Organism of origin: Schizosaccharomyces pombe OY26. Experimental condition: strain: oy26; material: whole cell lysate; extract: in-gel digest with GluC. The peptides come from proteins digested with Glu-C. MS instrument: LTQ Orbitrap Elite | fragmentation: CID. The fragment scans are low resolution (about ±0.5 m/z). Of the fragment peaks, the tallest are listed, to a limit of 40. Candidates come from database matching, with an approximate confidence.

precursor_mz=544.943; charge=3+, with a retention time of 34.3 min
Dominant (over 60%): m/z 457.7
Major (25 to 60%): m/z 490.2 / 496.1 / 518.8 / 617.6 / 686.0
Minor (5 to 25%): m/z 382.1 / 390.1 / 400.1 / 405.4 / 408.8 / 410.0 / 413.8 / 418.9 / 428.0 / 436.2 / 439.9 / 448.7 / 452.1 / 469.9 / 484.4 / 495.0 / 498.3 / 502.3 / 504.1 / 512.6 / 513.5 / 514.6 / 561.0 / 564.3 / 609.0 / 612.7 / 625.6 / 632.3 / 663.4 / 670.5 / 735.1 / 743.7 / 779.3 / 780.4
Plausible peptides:
- FDHLNKVSQKC(+57.02)KE, near certain
PTMs: carbamidomethylation on C11 | Molecular formula: C70H113N21O22S | Monoisotopic mass: 1631.8090 Da | Protein's organism: Schizosaccharomyces pombe | Order not fixed by the main ion series: F1-D2, S8-Q9, C11-E13
Assigned peaks: 382.1 b3-H2O; 390.1 y6 2+; 400.1 b3; 428.0 b7 2+; 436.2 y3; 439.9 y7 2+; 457.7 y11 3+; 496.1 y12 3+ or b12 3+; 504.1 y8 2+; 561.0 y9 2+; 564.3 y4; 617.6 y10 2+; 686.0 y11 2+; 743.7 y12 2+ or b12 2+; 779.3 y6; 780.4 y6 isotope